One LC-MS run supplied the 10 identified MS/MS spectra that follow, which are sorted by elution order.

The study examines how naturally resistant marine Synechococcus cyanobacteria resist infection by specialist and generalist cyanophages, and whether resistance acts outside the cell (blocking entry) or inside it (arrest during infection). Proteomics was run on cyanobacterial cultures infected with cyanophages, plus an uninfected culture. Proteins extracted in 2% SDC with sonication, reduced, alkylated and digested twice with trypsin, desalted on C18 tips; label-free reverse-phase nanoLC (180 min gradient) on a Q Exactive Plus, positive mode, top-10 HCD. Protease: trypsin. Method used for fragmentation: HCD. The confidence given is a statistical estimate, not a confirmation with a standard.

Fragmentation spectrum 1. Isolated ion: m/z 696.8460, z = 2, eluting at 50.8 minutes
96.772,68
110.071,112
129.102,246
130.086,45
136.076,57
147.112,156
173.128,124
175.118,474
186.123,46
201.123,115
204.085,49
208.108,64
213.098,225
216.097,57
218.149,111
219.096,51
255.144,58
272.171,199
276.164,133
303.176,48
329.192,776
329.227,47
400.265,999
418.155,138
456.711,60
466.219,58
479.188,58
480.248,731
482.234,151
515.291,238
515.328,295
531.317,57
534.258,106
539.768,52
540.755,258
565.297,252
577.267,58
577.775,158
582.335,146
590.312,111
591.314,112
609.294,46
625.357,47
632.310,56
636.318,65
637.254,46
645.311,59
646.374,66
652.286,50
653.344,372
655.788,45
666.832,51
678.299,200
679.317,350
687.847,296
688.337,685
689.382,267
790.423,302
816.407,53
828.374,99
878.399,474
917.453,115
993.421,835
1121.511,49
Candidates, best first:
#1 YRQESVDDKPR (0.99)
PTMs: none
Molecular formula: C58H93N19O21
Backbone bonds with an ion: 5 of 10
Order not shown by the fragments: Y1-E4, S5-D7
Annotation:
imm(Y)	136.076
y1	175.118
y2-NH3	255.144
y2	272.171
y3	400.265
y4	515.291
b4	577.267
precursor-H2O++	687.847
precursor-NH3++	688.337
y7	816.407
b7	878.399
b8	993.421
b9	1121.511

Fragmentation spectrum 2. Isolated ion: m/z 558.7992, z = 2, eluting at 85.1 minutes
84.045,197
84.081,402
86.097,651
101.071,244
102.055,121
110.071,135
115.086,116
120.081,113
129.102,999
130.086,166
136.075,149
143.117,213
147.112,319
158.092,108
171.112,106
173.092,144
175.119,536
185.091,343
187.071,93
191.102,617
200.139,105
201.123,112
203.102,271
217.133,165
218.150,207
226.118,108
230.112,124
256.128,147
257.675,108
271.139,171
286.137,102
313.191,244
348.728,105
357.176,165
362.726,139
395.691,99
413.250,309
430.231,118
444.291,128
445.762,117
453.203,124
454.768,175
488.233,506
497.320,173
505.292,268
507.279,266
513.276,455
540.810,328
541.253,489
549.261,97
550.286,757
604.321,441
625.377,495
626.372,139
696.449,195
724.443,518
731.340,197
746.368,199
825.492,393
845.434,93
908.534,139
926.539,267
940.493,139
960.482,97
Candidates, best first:
#1 RLQDIGC(+57.02)VR (0.99)
PTMs: carbamidomethylation on C7
Molecular formula: C45H81N17O14S
Backbone bonds with an ion: 4 of 8
Order not shown by the fragments: L2-D4, G6-V8
Annotation:
imm(Q-NH3)	84.045
imm(L/I)	86.097
imm(Q)	101.071
y1-NH3	158.092
y1	175.119
internal DIG	286.137
internal LQD	357.176
b4	513.276
precursor-NH3++	550.286
y5	604.321
b5	626.372
y8	960.482

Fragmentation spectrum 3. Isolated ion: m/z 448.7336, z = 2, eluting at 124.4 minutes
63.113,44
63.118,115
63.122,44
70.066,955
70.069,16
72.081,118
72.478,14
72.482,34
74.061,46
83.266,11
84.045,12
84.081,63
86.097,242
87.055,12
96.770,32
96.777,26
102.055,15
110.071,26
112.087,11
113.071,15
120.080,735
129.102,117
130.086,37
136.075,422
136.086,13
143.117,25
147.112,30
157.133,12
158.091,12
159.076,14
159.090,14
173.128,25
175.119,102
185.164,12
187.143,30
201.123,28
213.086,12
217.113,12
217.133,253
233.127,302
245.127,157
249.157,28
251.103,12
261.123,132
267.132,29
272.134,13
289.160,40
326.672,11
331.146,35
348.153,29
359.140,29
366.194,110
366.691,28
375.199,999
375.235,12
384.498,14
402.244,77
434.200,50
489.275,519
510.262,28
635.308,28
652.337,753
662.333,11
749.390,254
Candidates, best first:
#1 FPYSLNR (0.99)
PTMs: none
Molecular formula: C42H61N11O11
Backbone bonds with an ion: 6 of 6
Order not shown by the fragments: none
Annotation:
imm(P)	70.066
imm(L/I)	86.097
imm(N)	87.055
imm(R-NH3)	112.087
imm(F)	120.080
imm(Y)	136.075
y1-NH3	158.091
internal SL-CO	173.128
y1	175.119
internal SL	201.123
a2	217.133
internal PY-CO	233.127
b2	245.127
internal YS	251.103
internal PY	261.123
y2-NH3	272.134
y2	289.160
y5++	326.672
internal PYS	348.153
y6-H2O++	366.194
y6++	375.199
y3	402.244
y4	489.275
y5-NH3	635.308
y5	652.337
y6	749.390

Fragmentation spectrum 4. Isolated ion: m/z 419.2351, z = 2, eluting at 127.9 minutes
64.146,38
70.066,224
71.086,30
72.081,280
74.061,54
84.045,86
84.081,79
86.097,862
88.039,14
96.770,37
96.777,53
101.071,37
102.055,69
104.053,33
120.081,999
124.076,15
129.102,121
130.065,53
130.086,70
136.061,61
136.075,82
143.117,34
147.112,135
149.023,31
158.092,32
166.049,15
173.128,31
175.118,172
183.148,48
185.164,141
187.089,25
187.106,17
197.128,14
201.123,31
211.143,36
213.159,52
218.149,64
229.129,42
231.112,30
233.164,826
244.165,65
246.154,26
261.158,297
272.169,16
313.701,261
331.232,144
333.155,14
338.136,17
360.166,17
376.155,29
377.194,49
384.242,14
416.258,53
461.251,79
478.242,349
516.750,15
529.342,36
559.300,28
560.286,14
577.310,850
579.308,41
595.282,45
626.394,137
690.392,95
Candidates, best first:
#1 FLVTMAR (0.99)
PTMs: none
Molecular formula: C38H64N10O9S
Backbone bonds with an ion: 6 of 6
Order not shown by the fragments: none
Annotation:
imm(V)	72.081
imm(T)	74.061
imm(L/I)	86.097
imm(M)	104.053
imm(F)	120.081
y1-NH3	158.092
internal VT-CO	173.128
y1	175.118
internal LV-CO	185.164
internal VT	201.123
internal LV	213.159
y2-NH3	229.129
y4-NH3++	231.112
a2	233.164
y2	246.154
b2	261.158
y3-NH3	360.166
y3	377.194
y4	478.242
y5-H2O	559.300
y5-NH3	560.286
y5	577.310
y6	690.392

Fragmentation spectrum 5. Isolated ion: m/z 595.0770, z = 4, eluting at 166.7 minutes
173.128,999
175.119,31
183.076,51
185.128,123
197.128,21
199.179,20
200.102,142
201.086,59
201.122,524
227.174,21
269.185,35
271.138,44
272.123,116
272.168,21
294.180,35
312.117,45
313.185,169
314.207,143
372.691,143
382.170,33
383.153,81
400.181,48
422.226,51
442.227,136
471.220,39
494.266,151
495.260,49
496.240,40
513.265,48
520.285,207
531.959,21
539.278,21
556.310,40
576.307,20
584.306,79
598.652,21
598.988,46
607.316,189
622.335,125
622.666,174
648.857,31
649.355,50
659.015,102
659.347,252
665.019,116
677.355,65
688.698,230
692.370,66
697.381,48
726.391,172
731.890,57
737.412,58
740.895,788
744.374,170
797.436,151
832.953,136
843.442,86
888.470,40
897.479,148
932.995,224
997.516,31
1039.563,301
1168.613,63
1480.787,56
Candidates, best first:
#1 SLLAQAEALPSKEPVVHSFTPR (0.99)
PTMs: none
Molecular formula: C107H173N29O32
Backbone bonds with an ion: 18 of 21
Order not shown by the fragments: S1-L2, P14-V15, F19-T20
Annotation:
a2	173.128
y1	175.119
internal AE-H2O	183.076
internal LA	185.128
internal PV	197.128
internal LL-CO	199.179
internal AQ	200.102
internal AE	201.086
b2	201.122
internal LL	227.174
internal AQA	271.138
internal AEA	272.123
y2	272.168
internal LAQ	313.185
b3	314.207
y6++	372.691
internal AQAE	400.181
y7++	422.226
internal PSKE	442.227
y13+++	494.266
y4	520.285
y14+++	531.959
internal PSKEP	539.278
y16+++	598.652
y5	607.316
y17+++	622.335
y17+++ M+1	622.666
y11++	648.857
y18+++	665.019
y19+++	688.698
y12++	692.370
y20+++	726.391
y13-H2O++	731.890
y13++	740.895
y6	744.374
y14++	797.436
y15++	832.953
y7	843.442
y16-H2O++	888.470
y16++	897.479
y17++	932.995
y9	1039.563
y10	1168.613
y13	1480.787

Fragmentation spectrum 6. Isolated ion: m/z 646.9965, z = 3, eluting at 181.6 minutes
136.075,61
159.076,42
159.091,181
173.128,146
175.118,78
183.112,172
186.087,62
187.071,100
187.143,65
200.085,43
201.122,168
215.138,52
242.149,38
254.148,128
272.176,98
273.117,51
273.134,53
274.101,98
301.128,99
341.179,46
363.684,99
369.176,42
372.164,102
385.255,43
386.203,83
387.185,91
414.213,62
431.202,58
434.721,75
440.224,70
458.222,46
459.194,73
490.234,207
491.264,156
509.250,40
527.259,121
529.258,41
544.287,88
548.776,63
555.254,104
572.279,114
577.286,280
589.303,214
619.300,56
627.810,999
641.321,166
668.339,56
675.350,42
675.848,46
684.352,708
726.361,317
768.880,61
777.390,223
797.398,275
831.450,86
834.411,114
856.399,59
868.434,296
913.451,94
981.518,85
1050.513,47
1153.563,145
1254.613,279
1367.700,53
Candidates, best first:
#1 LSANWITGDIAAHVNSNR (0.99)
PTMs: none
Molecular formula: C83H131N27O27
Backbone bonds with an ion: 15 of 17
Order not shown by the fragments: N15-N17
Annotation:
internal SA	159.076
imm(W)	159.091
a2	173.128
y1	175.118
b2-H2O	183.112
internal AN	186.087
internal IT-CO	187.143
b2	201.122
internal IT	215.138
b3-H2O	254.148
internal SAN	273.117
internal NW-CO	273.134
internal TGD	274.101
internal NW	301.128
y6++	363.684
b4-NH3	369.176
internal ANW	372.164
b4	386.203
internal ITGD	387.185
internal NWI	414.213
y8++	434.721
internal SANW	459.194
y4	490.234
y9++	491.264
a5	544.287
y10++	548.776
b5-NH3	555.254
b5	572.279
y11++	577.286
y5	589.303
y12-NH3++	619.300
y12++	627.810
precursor-NH3+++	641.321
b6-NH3	668.339
y13-H2O++	675.350
y13-H2O++ M+1	675.848
y13++	684.352
y6	726.361
y14-NH3++	768.880
y14++	777.390
y7	797.398
y15++	834.411
y8	868.434
y17++	913.451
y9	981.518
y11	1153.563
y12	1254.613
y13	1367.700

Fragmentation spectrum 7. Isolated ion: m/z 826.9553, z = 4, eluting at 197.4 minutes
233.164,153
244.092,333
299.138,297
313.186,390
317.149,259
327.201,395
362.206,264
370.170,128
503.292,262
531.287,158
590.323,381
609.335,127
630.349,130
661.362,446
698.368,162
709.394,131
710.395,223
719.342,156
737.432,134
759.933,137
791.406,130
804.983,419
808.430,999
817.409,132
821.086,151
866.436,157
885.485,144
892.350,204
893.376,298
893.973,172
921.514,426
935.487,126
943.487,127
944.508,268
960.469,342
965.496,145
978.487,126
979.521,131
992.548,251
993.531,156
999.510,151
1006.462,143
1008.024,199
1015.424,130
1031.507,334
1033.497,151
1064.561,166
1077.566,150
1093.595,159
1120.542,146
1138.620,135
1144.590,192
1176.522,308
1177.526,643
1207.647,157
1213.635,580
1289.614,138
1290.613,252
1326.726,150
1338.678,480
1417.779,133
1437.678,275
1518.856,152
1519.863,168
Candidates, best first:
#1 VNVIGEVAKPGVQQVPSNAPLSQAIFASGGITR (0.90)
PTMs: none
Molecular formula: C146H242N42O45
Backbone bonds with an ion: 11 of 32
Order not shown by the fragments: V1-V3, I4-Q14, P16-A19, P20-L21, S22-Q23, G29-R33
Annotation:
b3	313.186
internal NVI	327.201
internal PSNA	370.170
y5	503.292
y6	590.323
internal PGVQQV	609.335
y7	661.362
y14++	709.394
b14++	710.395
b15++	759.933
y8-NH3	791.406
y8	808.430
y18++	893.973
y9	921.514
b19++	944.508
y10	992.548
y12	1207.647
y14	1417.779
b15	1518.856
b15 M+1	1519.863

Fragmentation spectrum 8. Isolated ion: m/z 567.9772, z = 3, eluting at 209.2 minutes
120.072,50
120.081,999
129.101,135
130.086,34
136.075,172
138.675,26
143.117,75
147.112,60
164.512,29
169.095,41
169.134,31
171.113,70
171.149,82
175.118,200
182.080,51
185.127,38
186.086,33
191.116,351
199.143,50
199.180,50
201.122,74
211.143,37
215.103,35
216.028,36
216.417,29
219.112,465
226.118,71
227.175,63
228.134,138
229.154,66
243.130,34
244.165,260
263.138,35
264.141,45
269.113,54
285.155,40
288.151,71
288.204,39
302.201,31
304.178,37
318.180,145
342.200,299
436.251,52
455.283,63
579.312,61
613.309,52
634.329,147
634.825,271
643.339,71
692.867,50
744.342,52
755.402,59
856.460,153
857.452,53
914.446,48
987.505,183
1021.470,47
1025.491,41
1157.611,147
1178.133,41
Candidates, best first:
#1 FAVVQGLMTNFHLPK (0.99)
PTMs: none
Molecular formula: C80H124N20O19S
Backbone bonds with an ion: 8 of 14
Order not shown by the fragments: F1-A2, G6-L7, T9-L13
Annotation:
imm(F)	120.081
y1-H2O	129.101
y1-NH3	130.086
internal AV-CO	143.117
y1	147.112
internal AV	171.113
internal VV-CO	171.149
internal QG	186.086
a2	191.116
internal VV	199.143
internal LP	211.143
b2	219.112
internal VQ	228.134
y2	244.165
internal VQG	285.155
b3	318.180
y10++	579.312
y11-H2O++	634.329
y11-NH3++	634.825
y11++	643.339
y12++	692.867
y7	856.460
y8	987.505
y10	1157.611

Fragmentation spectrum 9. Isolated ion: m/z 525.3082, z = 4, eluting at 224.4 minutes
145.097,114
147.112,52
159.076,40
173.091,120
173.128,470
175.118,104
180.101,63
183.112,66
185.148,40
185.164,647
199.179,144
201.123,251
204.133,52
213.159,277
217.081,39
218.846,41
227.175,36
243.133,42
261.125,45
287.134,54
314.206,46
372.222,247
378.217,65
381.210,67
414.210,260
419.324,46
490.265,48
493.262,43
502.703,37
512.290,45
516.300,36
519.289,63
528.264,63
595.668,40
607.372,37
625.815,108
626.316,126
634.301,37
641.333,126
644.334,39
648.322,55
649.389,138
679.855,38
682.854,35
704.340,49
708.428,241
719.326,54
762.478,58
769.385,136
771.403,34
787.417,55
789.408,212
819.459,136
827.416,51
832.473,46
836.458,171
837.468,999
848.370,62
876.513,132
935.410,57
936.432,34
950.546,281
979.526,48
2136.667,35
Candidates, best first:
#1 SLLISILHLEPIQEVTHR (0.90)
PTMs: none
Molecular formula: C95H160N26O27
Backbone bonds with an ion: 9 of 17
Order not shown by the fragments: S1-L2, S5-L7, H8-E10, P11-I12, V15-H17
Annotation:
a2	173.128
y1	175.118
b2-H2O	183.112
b2	201.123
b3	314.206
y8++	490.265
y4	512.290
y15+++	595.668
y5	641.333
y11++	679.855
y6	769.385
y14++	836.458
y8	979.526

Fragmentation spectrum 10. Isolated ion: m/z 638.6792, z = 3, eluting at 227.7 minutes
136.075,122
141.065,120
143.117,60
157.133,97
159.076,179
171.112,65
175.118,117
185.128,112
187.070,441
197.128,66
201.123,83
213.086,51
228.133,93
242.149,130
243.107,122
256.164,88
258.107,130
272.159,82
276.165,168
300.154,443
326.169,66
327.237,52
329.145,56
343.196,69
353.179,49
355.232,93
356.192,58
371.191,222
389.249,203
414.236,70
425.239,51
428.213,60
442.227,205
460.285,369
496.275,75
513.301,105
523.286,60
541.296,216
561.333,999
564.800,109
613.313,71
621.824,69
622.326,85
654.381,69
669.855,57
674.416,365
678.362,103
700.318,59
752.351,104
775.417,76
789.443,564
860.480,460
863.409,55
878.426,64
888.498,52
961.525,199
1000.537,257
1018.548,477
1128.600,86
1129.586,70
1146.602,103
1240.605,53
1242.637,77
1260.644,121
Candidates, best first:
#1 GELAAVLNQGTADITALTR (0.99)
PTMs: none
Molecular formula: C81H140N24O29
Backbone bonds with an ion: 17 of 18
Order not shown by the fragments: G1-E2
Annotation:
internal AV-CO	143.117
internal LA-CO	157.133
a2	159.076
internal AV	171.112
y1	175.118
internal LA	185.128
b2	187.070
internal LN	228.133
internal AAV	242.149
internal NQ	243.107
internal LAA	256.164
a3	272.159
y2	276.165
b3	300.154
a4	343.196
b4-H2O	353.179
internal LAAV	355.232
internal LNQ	356.192
b4	371.191
y3	389.249
a5	414.236
b5	442.227
y4	460.285
a6	513.301
b6-H2O	523.286
b6	541.296
y5	561.333
y11-H2O++	564.800
y12-H2O++	621.824
y12-H2O++ M+1	622.326
b7	654.381
y6	674.416
y13-H2O++	678.362
y7	789.443
y8	860.480
y9	961.525
y10-H2O	1000.537
y10	1018.548
y11-H2O	1128.600
y11-NH3	1129.586
y11	1146.602
b13	1240.605
y12-H2O	1242.637
y12	1260.644